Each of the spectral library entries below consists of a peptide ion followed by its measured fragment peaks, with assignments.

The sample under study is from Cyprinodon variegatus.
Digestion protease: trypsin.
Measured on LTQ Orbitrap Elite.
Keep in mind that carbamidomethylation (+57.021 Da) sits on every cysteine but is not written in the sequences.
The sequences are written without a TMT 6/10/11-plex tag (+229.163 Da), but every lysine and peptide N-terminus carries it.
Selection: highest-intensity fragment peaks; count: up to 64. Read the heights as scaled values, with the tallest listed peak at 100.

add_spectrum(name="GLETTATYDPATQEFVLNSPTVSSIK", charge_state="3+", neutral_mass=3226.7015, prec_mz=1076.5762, moz=np.array([124.4748, 158.7106, 230.1143, 230.1708, 251.2484, 252.1352, 255.2494, 255.2613, 258.1087, 268.1288, 273.5514, 285.9656, 299.6955, 305.0576, 364.6220, 376.2741, 429.0888, 445.7809, 452.2521, 485.5298, 487.8077, 489.3600, 529.3203, 579.1003, 628.4843, 630.3662, 640.6105, 663.4255, 731.4162, 775.0536, 777.8308, 780.4828, 791.8850, 802.4513, 811.1252, 812.7109, 832.3925, 847.3575, 900.4388, 903.4995, 911.9202, 960.5880, 964.8153, 1047.6259, 1066.5592, 1151.1379, 1161.6765, 1179.4738, 1181.5848, 1246.7081, 1345.6992, 1349.6812, 1411.6924, 1478.6970, 1485.6729, 1548.6407, 1552.8411, 1574.2148, 1686.1567, 1717.7271, 1758.1484, 1818.0623, 1856.3536, 1907.7101]), RelativeIntensity=np.array([6, 6, 11, 12, 13, 8, 17, 18, 9, 6, 6, 8, 6, 6, 6, 22, 33, 100, 7, 6, 6, 6, 12, 7, 6, 9, 6, 19, 9, 7, 7, 6, 7, 21, 7, 8, 7, 6, 7, 30, 7, 15, 7, 10, 9, 7, 8, 8, 66, 8, 8, 12, 8, 13, 8, 8, 8, 9, 10, 10, 9, 10, 13, 10]), ann=["", "", "", "intact tag", "", "", "", "", "", "", "", "", "", "", "", "y(1)+", "", "", "", "", "", "y(2)+", "b(3)+", "", "", "b(4)+", "", "y(4)+", "b(5)+", "", "", "", "", "b(6)+", "", "", "", "", "", "b(7)+", "", "y(7)+", "", "y(8)+", "b(8)+", "", "y(9)+", "", "b(9)+", "", "", "b(11)+", "", "", "", "", "", "", "", "", "", "", "", ""])
Conf.: 0.99